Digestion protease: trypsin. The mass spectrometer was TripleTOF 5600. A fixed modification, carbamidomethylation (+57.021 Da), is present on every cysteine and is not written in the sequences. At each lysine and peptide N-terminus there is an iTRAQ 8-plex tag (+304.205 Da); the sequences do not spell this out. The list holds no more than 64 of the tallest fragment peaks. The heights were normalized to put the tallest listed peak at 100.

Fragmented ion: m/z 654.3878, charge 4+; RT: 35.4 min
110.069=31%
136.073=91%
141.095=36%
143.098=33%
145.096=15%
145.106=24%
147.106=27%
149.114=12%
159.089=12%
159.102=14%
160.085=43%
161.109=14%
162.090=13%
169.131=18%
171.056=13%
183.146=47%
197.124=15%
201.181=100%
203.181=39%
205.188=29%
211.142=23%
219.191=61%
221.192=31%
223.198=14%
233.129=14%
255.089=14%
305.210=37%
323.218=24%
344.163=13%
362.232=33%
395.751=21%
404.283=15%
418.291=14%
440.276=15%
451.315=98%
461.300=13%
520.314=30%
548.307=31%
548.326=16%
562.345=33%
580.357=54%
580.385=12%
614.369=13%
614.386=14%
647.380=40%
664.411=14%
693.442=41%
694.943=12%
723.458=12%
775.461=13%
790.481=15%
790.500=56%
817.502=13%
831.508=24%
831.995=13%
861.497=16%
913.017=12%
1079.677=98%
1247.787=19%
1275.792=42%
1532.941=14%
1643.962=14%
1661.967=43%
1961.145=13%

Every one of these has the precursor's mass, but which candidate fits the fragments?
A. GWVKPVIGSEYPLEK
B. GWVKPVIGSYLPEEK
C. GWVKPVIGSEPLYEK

A

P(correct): 0.99
Interpreted peaks: 136.073 imm(Y), 159.089 imm(W), 211.142 internal-PL, 305.210 tag ion, 362.232 b1, 395.751 y4++, 451.315 y1, 520.314 a2, 548.307 b2, 562.345 y2-H2O, 580.357 y2, 647.380 b3, 693.442 y3, 694.943 b7++, 723.458 b8++, 790.500 y4, 831.508 b10++, 913.017 b11++, 1079.677 b4, 1275.792 b6, 1532.941 b9, 1643.962 b10-H2O, 1661.967 b10